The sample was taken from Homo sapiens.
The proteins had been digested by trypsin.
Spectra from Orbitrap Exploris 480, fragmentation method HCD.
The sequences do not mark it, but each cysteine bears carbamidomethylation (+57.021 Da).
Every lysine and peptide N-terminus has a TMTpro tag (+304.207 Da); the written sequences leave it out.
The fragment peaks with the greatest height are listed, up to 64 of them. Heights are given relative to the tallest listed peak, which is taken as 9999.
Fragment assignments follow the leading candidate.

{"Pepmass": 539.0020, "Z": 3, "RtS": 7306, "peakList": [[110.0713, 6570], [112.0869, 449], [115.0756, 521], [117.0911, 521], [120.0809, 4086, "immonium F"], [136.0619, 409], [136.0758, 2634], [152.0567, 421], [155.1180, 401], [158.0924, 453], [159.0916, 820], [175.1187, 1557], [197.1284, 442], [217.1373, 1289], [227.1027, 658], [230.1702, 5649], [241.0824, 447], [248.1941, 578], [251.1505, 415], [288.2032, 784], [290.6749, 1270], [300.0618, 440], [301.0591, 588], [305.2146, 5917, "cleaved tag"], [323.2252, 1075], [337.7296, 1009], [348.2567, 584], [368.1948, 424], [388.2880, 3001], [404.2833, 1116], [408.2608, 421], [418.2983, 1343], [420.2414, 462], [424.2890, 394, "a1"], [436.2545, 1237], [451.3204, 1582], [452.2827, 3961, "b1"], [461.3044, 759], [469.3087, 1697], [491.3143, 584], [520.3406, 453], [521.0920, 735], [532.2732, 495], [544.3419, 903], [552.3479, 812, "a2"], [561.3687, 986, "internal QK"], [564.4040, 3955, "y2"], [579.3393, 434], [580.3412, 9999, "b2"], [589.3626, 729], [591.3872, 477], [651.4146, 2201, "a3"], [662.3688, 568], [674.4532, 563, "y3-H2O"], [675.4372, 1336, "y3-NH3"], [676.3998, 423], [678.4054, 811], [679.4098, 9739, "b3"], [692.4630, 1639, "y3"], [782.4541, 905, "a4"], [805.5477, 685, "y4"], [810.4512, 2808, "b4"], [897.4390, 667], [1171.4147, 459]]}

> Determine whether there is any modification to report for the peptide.
No, none.

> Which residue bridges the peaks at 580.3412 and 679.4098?
The difference is 99.0686, which corresponds to valine (V), residue mass 99.0684.

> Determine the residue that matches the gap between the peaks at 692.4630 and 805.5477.
Difference 113.0847, in line with leucine or isoleucine (L/I) (residue mass 113.0841).

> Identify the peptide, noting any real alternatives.
FQVMIQKL
Reliability: 0.99
Could also be: none

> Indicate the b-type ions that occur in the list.
b1, b2, b3 and b4.